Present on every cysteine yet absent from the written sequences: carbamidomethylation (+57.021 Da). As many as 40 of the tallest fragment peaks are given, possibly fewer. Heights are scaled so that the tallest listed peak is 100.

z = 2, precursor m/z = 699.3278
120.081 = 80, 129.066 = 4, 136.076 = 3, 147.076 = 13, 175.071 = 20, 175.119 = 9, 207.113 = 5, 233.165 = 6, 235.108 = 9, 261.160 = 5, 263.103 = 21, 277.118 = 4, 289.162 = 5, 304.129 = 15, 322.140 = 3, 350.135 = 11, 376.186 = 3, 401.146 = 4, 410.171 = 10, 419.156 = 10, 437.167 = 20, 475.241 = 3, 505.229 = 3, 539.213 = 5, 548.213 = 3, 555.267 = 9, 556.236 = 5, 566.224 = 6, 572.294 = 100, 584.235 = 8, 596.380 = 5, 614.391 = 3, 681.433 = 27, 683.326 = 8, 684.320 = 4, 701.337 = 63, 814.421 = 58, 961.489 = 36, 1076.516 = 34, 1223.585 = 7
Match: SSFDFIEPWNR
Posterior probability: 99%
Mods: none | Elemental formula: C65H88N16O19 | Bond coverage: 9 of 10 | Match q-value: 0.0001 | Source protein: Phosphoenolpyruvate carboxylase (ppc, P74299) | Organism: Synechocystis sp. | Observed mass: 1396.641 Da | Stretches of unproven order: none
Peak assignments:
175.119 y1
289.162 y2
475.241 y3
572.294 y4
701.337 y5
814.421 y6
961.489 y7
1076.516 y8
1223.585 y9
175.071 b2
322.140 b3
437.167 b4
584.235 b5
555.267 y4-NH3
683.326 y5-H2O
304.129 b3-H2O
419.156 b4-H2O
566.224 b5-H2O
147.076 a2
207.113 int(SF-CO)
233.165 int(FI-CO)
235.108 int(SF)
261.160 int(FI)
263.103 int(FD)
350.135 int(SFD)
376.186 int(DFI)
410.171 int(FDF)
505.229 int(DFIE)
120.081 immonium F

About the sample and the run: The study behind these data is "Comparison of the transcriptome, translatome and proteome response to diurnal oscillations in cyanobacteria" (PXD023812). Sample organism: Synechocystis sp. PCC 6803 substr. GT-I. The sample: strain: PCC 6803 substrain GT-I; material: cells; medium: BG-11; setting: turbidostat photobioreactor, artificial day-night light regime, 7% CO2. Peptides were produced with trypsin as the protease. Precursors were fragmented using HCD; instrument: Q Exactive HF.